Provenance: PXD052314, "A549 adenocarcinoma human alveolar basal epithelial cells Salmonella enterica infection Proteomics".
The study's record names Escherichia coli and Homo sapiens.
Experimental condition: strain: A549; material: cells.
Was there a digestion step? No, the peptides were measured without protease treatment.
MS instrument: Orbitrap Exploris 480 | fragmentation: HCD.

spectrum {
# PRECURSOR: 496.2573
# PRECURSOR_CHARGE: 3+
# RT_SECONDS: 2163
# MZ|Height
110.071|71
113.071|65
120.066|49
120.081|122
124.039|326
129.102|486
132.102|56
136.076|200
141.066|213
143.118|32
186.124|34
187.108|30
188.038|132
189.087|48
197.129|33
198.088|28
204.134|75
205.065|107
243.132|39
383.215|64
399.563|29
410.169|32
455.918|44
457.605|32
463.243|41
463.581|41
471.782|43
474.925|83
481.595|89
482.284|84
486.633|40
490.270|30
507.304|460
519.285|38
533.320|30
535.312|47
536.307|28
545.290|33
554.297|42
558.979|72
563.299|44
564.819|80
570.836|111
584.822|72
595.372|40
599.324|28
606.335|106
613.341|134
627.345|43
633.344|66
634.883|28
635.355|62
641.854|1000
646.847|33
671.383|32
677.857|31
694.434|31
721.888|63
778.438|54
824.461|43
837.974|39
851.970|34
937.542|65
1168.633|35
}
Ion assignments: [(383.215, "y3 +HRA"), (482.284, "y4 +V"), (595.372, "y5 +L"), (694.434, "y6 +V"), (507.304, "y8 2+ +YR"), (564.819, "y9 2+ +D"), (613.341, "y10 2+ +P"), (641.854, "y11 2+ +G"), (205.065, "b2 +GM(ox)"), (633.344, "y11-NH3 2+"), (141.066, "b2-CH4SO"), (198.088, "b3-CH4SO"), (410.169, "b5-CH4SO"), (474.925, "precursor-CH4SO 3+"), (110.071, "imm(H)"), (136.076, "imm(Y)")]
Suggested sequence: GM(ox)GPDYRVLVHRA (confident, 99%)
PTMs: oxidation on M2
Share of listed intensity explained: 46%
Bond coverage: 8 of 12
Source protein: Proteasome subunit alpha type-2 (PSMA2, P25787)
Location: 78-90
Measured neutral mass: 1485.750 Da
Order not fixed by the main ion series: G1-M2, Y6-R7, H11-A13